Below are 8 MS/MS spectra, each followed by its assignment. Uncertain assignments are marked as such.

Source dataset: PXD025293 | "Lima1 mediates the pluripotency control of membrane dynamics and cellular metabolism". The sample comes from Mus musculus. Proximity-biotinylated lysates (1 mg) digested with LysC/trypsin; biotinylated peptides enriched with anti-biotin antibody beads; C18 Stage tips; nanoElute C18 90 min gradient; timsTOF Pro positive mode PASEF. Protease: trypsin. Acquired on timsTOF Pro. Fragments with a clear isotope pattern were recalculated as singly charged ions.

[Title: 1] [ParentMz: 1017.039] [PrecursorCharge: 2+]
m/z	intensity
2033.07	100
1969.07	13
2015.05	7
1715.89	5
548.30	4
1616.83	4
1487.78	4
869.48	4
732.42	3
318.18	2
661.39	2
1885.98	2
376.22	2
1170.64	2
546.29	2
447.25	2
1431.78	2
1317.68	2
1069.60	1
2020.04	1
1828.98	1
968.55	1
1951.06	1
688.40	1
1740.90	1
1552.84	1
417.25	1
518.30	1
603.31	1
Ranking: {"FGIVEGLM[Oxidation]TTVHAITATQK": "very high"}
Stretches of unproven order: F1-G2, T17-K19
Annotation: b3 (318.18) | y3 (376.22) | b4 (417.25) | y4 (447.25) | a5 (518.30) | b5 (546.29) | y5 (548.30) | b6 (603.31) | y6 (661.39) | y7 (732.42) | y8 (869.48) | y9 (968.55) | y10 (1069.60) | y11 (1170.64) | y12 (1317.68) | y14 (1487.78) | y15-64 (1552.84) | y15 (1616.83) | y16 (1715.89) | b17-18 (1740.90) | y17 (1828.98) | prec (2033.07)

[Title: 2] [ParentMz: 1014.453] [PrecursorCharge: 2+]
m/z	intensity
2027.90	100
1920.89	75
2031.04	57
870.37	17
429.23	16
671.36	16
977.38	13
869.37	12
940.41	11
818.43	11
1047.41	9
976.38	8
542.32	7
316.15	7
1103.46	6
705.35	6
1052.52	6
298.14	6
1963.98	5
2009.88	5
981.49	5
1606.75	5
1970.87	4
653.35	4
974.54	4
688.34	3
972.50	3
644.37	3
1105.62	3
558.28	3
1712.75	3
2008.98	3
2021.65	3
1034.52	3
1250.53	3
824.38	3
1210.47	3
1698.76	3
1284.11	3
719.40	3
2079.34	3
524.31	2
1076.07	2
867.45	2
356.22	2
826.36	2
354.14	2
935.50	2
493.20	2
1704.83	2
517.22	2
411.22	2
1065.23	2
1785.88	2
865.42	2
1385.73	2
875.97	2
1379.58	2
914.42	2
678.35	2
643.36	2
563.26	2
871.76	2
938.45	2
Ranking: {"DTVLLEFYAPW[Dioxidation]C[Carbamidomethyl]GHC[Carbamidomethyl]K": "very low"}
Annotation: b3-18 (298.14) | b3 (316.15) | LLE internal (356.22) | b4-18 (411.22) | b4 (429.23) | b5-18 (524.31) | b5 (542.32) | a6 (643.36) | b6-18 (653.35) | b6 (671.36) | b7 (818.43) | y7 (976.38) | b8 (981.49) | b9-18 (1034.52) | y8 (1047.41) | b9 (1052.52) | y9 (1210.47) | y13 (1712.75) | prec (2027.90)

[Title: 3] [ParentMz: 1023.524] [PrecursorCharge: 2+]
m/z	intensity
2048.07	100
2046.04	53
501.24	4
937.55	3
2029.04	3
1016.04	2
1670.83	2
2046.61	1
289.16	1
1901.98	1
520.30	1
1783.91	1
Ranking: {"VYIGSFW[Dioxidation]SHPLLIPDNR": "very low"}
Annotation: y2 (289.16) | y4 (501.24) | y8 (937.55) | y14 (1670.83) | y15 (1783.91) | prec (2046.04)

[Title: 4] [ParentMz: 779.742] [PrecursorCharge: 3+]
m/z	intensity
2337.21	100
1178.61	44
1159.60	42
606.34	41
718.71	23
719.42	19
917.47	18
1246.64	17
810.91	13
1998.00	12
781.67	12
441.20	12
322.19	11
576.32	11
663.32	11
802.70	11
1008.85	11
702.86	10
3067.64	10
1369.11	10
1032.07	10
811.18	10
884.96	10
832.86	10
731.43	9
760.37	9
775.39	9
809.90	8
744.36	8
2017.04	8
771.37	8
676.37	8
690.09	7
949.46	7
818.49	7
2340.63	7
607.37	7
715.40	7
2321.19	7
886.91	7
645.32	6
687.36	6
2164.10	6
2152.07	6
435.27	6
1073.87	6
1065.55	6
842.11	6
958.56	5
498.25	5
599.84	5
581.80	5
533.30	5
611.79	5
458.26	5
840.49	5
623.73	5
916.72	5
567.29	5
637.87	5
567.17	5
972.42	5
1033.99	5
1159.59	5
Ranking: {"LAHLWHLGYSPEDVIGNIFR": "high"}
Taxon: Mus musculus
Stretches of unproven order: L1-H3, W5-Y9, P11-E12, G16-R20
Annotation: b3 (322.19) | b4 (435.27) | PEDV internal (441.20) | y8-18^2 (458.26) | y5 (606.34) | b12^2 (702.86) | y6 (719.42) | b13^2 (760.37) | b14^2 (809.90) | y7 (818.49) | y10 (1159.60) | b10 (1178.61) | y11 (1246.64) | prec (2337.21)

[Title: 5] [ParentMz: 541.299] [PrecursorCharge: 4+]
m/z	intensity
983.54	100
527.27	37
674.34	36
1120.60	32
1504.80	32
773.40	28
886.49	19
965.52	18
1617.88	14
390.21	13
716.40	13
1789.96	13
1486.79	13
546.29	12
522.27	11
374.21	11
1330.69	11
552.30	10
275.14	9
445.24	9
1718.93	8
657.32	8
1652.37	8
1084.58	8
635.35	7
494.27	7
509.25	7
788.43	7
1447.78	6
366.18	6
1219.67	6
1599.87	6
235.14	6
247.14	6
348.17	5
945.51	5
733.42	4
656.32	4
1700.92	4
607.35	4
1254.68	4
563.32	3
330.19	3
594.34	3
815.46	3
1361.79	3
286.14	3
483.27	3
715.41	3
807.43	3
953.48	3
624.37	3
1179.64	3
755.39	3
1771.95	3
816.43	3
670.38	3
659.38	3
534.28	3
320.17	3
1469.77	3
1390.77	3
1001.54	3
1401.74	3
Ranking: unknown

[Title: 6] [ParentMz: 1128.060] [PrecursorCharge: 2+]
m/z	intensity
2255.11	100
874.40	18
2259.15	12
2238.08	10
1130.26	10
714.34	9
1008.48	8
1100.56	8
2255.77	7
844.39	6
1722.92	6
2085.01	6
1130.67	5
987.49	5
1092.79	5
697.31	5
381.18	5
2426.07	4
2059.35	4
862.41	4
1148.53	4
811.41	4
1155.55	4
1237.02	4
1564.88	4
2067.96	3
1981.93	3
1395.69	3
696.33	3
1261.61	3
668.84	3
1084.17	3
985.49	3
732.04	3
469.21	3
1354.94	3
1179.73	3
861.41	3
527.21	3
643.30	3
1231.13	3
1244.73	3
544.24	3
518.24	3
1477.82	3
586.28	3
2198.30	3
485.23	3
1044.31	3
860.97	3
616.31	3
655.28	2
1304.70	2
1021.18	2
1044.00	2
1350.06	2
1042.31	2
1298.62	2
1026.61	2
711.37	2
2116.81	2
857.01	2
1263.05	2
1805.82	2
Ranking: {"AVANETGAFFFLIN[Ammonia-loss]GPEIM[Oxidation]SK": "moderate"}
Annotation: y3 (381.18) | b5 (485.23) | b6 (586.28) | b7 (643.30) | b8-18 (696.33) | b8-17 (697.31) | b8 (714.34) | b9-17 (844.39) | b9 (861.41) | y8 (874.40) | y9 (987.49) | b10 (1008.48) | y10 (1100.56) | b11 (1155.55) | y19-17 (2067.96) | y19 (2085.01) | prec (2255.11)

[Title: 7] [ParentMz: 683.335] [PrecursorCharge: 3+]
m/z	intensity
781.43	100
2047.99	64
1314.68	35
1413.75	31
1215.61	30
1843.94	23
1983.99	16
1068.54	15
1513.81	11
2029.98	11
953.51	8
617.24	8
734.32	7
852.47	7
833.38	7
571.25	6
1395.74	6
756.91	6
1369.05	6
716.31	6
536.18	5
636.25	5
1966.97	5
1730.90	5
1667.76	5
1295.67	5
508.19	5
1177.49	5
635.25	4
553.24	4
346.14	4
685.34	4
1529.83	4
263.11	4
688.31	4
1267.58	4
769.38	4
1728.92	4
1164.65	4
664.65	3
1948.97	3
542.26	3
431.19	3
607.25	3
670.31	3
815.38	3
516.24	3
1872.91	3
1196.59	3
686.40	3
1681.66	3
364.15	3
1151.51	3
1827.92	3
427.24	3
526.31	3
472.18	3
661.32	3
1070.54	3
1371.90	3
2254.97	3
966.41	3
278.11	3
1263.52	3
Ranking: {"GM[Oxidation]N[Ammonia-loss]FSVVVFDTAPTGHTLR": "moderate"}
Annotation: FDT-18 internal (346.14) | FDT internal (364.15) | N[Ammonia-loss]FSV internal (431.19) | b5-64 (472.18) | a5 (508.19) | y4 (526.31) | b5 (536.18) | b6-64 (571.25) | b6-18 (617.24) | b6 (635.25) | b7-18 (716.31) | b7 (734.32) | y14^2 (756.91) | b8-64 (769.38) | y7 (781.43) | b8-18 (815.38) | b8 (833.38) | y8 (852.47) | y9 (953.51) | y10 (1068.54) | y11 (1215.61) | b12 (1267.58) | y12 (1314.68) | y13-18 (1395.74) | y13 (1413.75) | y16-18 (1728.92) | y17 (1843.94) | prec (2047.99)

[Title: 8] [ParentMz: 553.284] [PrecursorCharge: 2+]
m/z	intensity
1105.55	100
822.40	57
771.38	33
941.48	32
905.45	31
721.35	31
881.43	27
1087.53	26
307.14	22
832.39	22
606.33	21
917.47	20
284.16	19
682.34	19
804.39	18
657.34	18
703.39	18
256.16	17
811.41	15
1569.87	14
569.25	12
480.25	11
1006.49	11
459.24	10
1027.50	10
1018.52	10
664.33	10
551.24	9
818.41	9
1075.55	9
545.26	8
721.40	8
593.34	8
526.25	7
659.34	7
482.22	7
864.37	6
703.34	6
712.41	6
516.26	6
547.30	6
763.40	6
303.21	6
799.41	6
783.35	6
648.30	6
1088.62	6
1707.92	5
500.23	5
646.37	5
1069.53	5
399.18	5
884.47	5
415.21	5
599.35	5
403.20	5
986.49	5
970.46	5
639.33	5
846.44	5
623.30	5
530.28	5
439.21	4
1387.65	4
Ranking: {"STLT[Dehydrated]DSLVC[Carbamidomethyl]K": "moderate", "ST[Dehydrated]LTDSLVC[Carbamidomethyl]K": "very low"}
Localization is not certain.
Annotation (best match): b3-18 (284.16) | y2 (307.14) | LT[Dehydrated]DS internal (399.18) | y8^2 (459.24) | b5-18 (482.22) | b5 (500.23) | b6-18 (569.25) | y5 (606.33) | b7-18 (682.34) | y6-18 (703.34) | y6 (721.35) | b8 (799.41) | y7 (804.39) | y8 (917.47) | y9 (1018.52) | prec (1105.55)